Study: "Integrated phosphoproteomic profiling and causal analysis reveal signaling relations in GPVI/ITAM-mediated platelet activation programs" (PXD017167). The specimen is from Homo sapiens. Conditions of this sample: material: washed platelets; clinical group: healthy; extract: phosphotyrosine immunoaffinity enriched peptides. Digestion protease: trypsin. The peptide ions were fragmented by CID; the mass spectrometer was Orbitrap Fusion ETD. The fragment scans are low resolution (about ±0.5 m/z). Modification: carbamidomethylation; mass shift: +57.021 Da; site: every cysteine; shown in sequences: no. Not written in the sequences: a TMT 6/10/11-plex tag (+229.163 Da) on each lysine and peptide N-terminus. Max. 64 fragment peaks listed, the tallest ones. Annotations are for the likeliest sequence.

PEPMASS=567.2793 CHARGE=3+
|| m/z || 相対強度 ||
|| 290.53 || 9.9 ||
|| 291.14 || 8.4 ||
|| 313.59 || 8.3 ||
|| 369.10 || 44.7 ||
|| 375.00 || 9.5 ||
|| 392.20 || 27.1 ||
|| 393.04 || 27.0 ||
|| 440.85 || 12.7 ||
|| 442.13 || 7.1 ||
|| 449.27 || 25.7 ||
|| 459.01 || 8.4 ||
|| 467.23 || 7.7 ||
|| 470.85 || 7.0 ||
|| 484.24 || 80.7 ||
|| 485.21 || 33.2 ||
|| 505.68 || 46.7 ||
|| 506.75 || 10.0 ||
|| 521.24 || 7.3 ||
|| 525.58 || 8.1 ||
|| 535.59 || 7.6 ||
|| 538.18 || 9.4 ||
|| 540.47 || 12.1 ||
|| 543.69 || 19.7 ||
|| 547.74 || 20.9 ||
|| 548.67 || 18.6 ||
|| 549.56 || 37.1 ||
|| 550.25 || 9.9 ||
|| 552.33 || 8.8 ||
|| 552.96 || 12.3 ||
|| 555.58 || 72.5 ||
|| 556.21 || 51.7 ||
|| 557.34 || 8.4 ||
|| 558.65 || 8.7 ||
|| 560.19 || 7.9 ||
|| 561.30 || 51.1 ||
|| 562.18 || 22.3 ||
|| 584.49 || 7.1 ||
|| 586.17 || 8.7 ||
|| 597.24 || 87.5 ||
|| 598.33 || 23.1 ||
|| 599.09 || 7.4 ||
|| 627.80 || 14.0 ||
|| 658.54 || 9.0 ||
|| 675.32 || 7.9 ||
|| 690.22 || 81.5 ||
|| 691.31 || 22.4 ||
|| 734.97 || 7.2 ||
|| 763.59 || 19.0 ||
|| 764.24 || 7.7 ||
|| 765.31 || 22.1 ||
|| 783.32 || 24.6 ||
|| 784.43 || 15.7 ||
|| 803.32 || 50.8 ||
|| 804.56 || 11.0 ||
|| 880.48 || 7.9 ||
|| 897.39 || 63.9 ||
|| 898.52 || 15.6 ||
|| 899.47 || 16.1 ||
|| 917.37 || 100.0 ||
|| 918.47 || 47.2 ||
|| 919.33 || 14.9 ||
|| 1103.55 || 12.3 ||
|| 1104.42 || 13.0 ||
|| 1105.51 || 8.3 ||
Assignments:
369.10 → y3
392.20 → y6²⁺
449.27 → y7²⁺
467.23 → y4-NH3
484.24 → y4
485.21 → y4 iso1
505.68 → y8²⁺
552.33 → b7²⁺
597.24 → y5
598.33 → y5 iso1
627.80 → y10²⁺
690.22 → b4
691.31 → b4 iso1
734.97 → b10²⁺
763.59 → b11²⁺
765.31 → y6-H2O
783.32 → y6
784.43 → y6 iso1
803.32 → b5
897.39 → y7
898.52 → y7 iso1
917.37 → b6
918.47 → b6 iso1
1103.55 → b7
Potential peptides:
  TDDELNWLDHGR (prob. 99%)
Modified residues: only the fixed ones; Error: -0.2 ppm; Explained intensity: 59%; Source protein: Talin-1 (TLN1, Q9Y490); Residues: 167-178; Organism: Homo sapiens; Specificity: one end was not made by the enzyme; Residues whose order the peaks leave open: T1-D2, D3-E4